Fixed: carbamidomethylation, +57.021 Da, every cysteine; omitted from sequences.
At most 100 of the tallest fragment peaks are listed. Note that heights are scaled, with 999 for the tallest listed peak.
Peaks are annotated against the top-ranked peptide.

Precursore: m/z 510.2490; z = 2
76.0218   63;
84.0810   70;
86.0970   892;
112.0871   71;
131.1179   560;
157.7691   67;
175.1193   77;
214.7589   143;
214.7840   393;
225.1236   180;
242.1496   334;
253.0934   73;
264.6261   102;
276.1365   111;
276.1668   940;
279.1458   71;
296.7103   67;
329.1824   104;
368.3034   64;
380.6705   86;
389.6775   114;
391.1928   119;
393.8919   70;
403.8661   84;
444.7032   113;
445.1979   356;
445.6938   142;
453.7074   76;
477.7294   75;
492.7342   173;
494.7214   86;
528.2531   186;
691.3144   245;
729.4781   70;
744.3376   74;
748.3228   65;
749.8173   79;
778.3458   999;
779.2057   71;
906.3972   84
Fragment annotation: immonium L/I at 86.10, immonium R-NH3 at 112.09, y1 at 175.12, b2-NH3 at 225.12, b2 at 242.15, int(HD) at 253.09, y4++ at 264.63, y2 at 276.17, b3 at 329.18, y6-H2O++ at 380.67, y6++ at 389.68, y3 at 391.19, y7-H2O++ at 444.70, y7-NH3++ at 445.20, y7++ at 453.71, y4 at 528.25, y5 at 691.31, b6 at 744.34, y6 at 778.35, y7 at 906.40
Rank 1: LQSYHDTR
How sure: 99%
Formula: C43H66N14O15 | Precursor mass error: +0.2 ppm | Intensity explained: 67% | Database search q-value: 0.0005 | Source protein: Carnitine O-acetyltransferase YAT2 (YAT2, P40017) | Location: 84-91

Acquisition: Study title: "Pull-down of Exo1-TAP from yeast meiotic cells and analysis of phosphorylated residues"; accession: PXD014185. The origin of the sample is Saccharomyces cerevisiae. For digestion, trypsin was used. Mass spectrometer: Q Exactive HF-X. Fragmentation method: HCD.